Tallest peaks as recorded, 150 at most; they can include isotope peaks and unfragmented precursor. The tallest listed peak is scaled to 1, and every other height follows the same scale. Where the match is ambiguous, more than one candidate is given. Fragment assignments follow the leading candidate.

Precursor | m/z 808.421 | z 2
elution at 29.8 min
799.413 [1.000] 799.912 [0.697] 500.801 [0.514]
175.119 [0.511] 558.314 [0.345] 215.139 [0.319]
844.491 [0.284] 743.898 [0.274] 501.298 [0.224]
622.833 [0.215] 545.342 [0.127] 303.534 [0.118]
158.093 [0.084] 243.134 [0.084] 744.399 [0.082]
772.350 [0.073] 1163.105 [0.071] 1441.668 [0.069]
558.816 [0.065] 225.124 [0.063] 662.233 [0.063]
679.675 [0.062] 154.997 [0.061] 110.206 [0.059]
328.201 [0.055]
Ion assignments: 158.093 is y1-NH3, 175.119 is y1, 215.139 is a2, 225.124 is b2-H2O, 243.134 is b2, 328.201 is y3-NH3, 500.801 is y9^2+, 501.298 is y9^2+ isotope, 545.342 is y5, 558.314 is y10^2+, 558.816 is y10^2+ isotope, 622.833 is y11^2+, 743.898 is y13^2+, 744.399 is y13^2+ isotope, 772.350 is b6, 799.413 is prec-H2O^2+, 799.912 is prec-H2O^2+ isotope, 844.491 is y8
Best hit: ELEEDRGIEISGIR (very strong)
Modified residues: none; Chemical formula: C67H114N20O26; Calculated mass: 1614.8213 Da; Share of listed intensity explained: 91%; Measured neutral mass: 1614.827 Da

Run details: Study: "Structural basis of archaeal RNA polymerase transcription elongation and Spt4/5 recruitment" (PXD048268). Biological source: Pyrococcus furiosus. Sample conditions: material: His-tag affinity eluate from cell lysate; genotype: His-tagged rpoD (RNA polymerase subunit D); treatment: pulldown bait: His-tagged RNA polymerase; time: 12 hours growth; medium: half-strength SME with yeast extract, peptone, pyruvate; setting: 95 °C, anaerobic. Enzyme: trypsin. Analysis was carried out on Q Exactive HF.